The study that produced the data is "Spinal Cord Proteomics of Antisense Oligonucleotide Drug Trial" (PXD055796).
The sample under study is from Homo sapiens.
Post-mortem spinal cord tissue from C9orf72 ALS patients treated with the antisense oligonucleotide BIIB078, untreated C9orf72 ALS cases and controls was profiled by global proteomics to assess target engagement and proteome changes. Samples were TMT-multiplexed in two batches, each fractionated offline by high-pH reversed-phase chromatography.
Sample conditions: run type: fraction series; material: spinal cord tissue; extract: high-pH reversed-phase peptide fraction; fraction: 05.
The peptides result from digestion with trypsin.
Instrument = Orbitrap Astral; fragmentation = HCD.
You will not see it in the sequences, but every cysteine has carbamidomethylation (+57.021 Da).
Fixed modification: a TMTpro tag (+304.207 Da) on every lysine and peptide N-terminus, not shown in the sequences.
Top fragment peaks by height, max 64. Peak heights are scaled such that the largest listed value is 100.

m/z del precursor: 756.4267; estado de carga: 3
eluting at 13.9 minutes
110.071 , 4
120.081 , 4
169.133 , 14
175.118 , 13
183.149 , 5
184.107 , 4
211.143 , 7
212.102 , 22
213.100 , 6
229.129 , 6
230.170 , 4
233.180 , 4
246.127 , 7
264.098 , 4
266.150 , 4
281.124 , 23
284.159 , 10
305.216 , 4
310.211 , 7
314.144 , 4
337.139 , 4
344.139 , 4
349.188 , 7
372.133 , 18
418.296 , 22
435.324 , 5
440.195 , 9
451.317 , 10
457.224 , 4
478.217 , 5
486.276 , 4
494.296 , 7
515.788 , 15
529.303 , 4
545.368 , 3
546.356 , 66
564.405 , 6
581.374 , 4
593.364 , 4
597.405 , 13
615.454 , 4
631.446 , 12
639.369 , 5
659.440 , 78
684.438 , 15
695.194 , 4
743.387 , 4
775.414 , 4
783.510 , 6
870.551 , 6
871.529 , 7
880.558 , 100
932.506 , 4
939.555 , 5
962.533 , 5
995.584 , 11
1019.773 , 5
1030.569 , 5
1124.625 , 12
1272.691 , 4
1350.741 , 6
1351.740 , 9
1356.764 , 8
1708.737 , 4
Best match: LQLPNCIEDPVSPIVLR
Certainty: firm
Precursor error: -4.3 ppm | Share of listed intensity explained: 64% | Backbone bonds with an ion: 11 of 16 | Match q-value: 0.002 | Species: Homo sapiens
Matched peaks:
110.071 , 4 <none>
120.081 , 4 <none>
169.133 , 14 <none>
175.118 , 13 <y1>
183.149 , 5 <internal LP-CO>
184.107 , 4 <internal PN-CO>
211.143 , 7 <internal LP>
212.102 , 22 <internal PN>
213.100 , 6 <none>
229.129 , 6 <none>
230.170 , 4 <none>
233.180 , 4 <none>
246.127 , 7 <none>
264.098 , 4 <none>
266.150 , 4 <internal PVS-H2O>
281.124 , 23 <none>
284.159 , 10 <internal PVS>
305.216 , 4 <cleaved tag>
310.211 , 7 <internal PIV>
314.144 , 4 <none>
337.139 , 4 <none>
344.139 , 4 <none>
349.188 , 7 <none>
372.133 , 18 <internal PNC>
418.296 , 22 <b1>
435.324 , 5 <none>
440.195 , 9 <none>
451.317 , 10 <none>
457.224 , 4 <none>
478.217 , 5 <none>
486.276 , 4 <none>
494.296 , 7 <internal PVSPI>
515.788 , 15 <none>
529.303 , 4 <none>
545.368 , 3 <none>
546.356 , 66 <b2>
564.405 , 6 <none>
581.374 , 4 <none>
593.364 , 4 <internal PVSPIV>
597.405 , 13 <y5>
615.454 , 4 <none>
631.446 , 12 <a3>
639.369 , 5 <none>
659.440 , 78 <b3>
684.438 , 15 <y6>
695.194 , 4 <none>
743.387 , 4 <none>
775.414 , 4 <none>
783.510 , 6 <y7>
870.551 , 6 <none>
871.529 , 7 <none>
880.558 , 100 <y8>
932.506 , 4 <none>
939.555 , 5 <none>
962.533 , 5 <none>
995.584 , 11 <y9>
1019.773 , 5 <none>
1030.569 , 5 <b6>
1124.625 , 12 <y10>
1272.691 , 4 <b8>
1350.741 , 6 <none>
1351.740 , 9 <none>
1356.764 , 8 <none>
1708.737 , 4 <none>